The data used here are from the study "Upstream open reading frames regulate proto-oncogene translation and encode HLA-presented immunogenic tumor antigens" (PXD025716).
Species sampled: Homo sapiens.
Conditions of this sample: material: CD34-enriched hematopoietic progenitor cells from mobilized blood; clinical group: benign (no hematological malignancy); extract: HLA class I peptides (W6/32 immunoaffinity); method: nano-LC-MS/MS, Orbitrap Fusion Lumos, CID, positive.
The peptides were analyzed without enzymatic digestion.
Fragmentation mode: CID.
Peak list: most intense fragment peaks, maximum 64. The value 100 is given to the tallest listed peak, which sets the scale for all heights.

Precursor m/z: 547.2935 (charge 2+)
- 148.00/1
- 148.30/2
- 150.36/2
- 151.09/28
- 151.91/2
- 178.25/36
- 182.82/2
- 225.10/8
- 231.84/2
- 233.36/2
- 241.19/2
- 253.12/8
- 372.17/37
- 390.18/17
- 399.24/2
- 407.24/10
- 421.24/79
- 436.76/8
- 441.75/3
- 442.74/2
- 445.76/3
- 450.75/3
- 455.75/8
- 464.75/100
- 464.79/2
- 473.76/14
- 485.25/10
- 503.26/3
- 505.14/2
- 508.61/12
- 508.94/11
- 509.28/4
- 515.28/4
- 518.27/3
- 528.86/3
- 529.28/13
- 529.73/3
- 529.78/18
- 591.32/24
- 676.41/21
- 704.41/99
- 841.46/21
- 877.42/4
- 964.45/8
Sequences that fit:
1. RSLAYIHSF	high
PTMs: none; Theoretical neutral mass: 1092.5716 Da; Precursor error: +0.7 ppm; Species: Homo sapiens
Marked peaks: 464.75 (b8++), 704.41 (b6), 421.24 (b7++), 372.17 (y3-H2O), 591.32 (b5), 841.46 (b7), 676.41 (a6), 390.18 (y3), 485.25 (y4-H2O), 225.10 (HS internal), 455.75 (b8-H2O++), 253.12 (y2), 503.26 (y4)